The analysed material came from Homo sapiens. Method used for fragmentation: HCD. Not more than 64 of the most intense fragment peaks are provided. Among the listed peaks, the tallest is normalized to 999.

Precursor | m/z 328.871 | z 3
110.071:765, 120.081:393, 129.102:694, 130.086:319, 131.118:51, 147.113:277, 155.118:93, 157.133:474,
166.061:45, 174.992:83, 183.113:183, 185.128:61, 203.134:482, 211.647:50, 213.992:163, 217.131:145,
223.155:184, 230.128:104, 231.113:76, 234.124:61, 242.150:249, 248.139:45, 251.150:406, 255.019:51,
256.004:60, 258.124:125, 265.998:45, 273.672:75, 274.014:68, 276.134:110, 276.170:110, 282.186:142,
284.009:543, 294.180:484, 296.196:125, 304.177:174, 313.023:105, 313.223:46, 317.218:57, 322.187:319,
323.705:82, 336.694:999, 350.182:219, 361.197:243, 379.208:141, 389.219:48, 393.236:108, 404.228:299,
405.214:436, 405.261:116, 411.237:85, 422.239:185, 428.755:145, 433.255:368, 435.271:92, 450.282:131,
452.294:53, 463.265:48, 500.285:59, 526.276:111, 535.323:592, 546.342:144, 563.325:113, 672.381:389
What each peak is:
y1 +K 147.113
y2 +F 294.180
y3 +Q 422.239
y4 +L 535.323
y5 +H 672.381
y5^2 336.694
y6^2 +I 393.236
y7^2 +A 428.755
b3 +KAI 313.223
b4 +H 450.282
b5^2 +L 282.186
y1-H2O 129.102
y1-NH3 130.086
y2-H2O 276.170
y3-H2O 404.228
y3-NH3 405.214
b2-NH3 183.113
b3-NH3 296.196
b4-NH3 433.255
b4-NH3^2 217.131
b5-NH3 546.342
b5-NH3^2 273.672
b7-NH3^2 411.237
AI-CO internal 157.133
AI internal 185.128
IH-CO internal 223.155
LQ internal 242.150
QF-CO internal 248.139
IH internal 251.150
QF internal 276.134
AIH internal 322.187
HLQ internal 379.208
LQF internal 389.219
AIHL internal 435.271
HLQF internal 526.276
imm. H 110.071
imm. F 120.081
Assignment: KAIHLQFK
Est. probability: 0.99
Competing matches: none
Calculated mass: 983.5916 Da
Explained intensity: 75%
Bonds covered: 7 of 7
Order not fixed by the main ion series: none